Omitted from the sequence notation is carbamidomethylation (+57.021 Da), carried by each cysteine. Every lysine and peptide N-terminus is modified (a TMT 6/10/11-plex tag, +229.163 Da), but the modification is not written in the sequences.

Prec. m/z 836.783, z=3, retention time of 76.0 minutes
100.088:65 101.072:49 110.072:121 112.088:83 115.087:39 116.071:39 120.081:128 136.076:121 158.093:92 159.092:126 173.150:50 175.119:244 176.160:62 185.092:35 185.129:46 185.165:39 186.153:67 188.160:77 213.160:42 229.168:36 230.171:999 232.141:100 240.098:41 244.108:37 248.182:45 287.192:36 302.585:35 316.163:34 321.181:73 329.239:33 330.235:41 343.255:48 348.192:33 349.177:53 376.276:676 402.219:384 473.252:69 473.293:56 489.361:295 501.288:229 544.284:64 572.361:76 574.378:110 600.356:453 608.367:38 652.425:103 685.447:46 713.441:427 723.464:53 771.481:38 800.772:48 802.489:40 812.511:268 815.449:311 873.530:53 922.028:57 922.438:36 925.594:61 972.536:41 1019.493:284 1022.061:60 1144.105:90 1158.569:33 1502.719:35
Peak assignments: y1 (175.119) | b1 (287.192) | b2 (402.219) | b3 (501.288) | b4 (600.356) | b5 (713.441) | b6 (812.511) | b7 (925.594) | y1-NH3 (158.093) | y9-CH4SO (922.438) | y10-CH4SO (1019.493) | a3 (473.293) | a4 (572.361) | a5 (685.447) | prec-CH4SO^3 (815.449) | R-NH3 immonium (112.088) | F immonium (120.081) | W immonium (159.092) | whole tag (230.171)
Putative peptide: GDVVIVLTGWRPGSGFTNTM(ox)R
Estimated confidence: 0.90
Modified residues: oxidation on M20
Formula: C108[13C]4H179N30[15N]O32S
Backbone bonds with an ion: 8 of 20
Protein match: Pyruvate kinase PKM (Pkm, P52480)
Residues: 506-526
Species: Mus musculus
Measured neutral mass: 2507.327 Da
Stretches of unproven order: T8-M20

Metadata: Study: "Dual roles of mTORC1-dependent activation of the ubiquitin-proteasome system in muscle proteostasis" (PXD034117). The sample originates from Mus musculus. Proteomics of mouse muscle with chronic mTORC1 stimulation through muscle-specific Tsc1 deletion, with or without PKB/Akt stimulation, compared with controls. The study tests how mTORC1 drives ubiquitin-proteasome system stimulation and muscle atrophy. The sample: material: skeletal muscle. Enzymatic digestion was performed using trypsin. Measured on Q Exactive HF.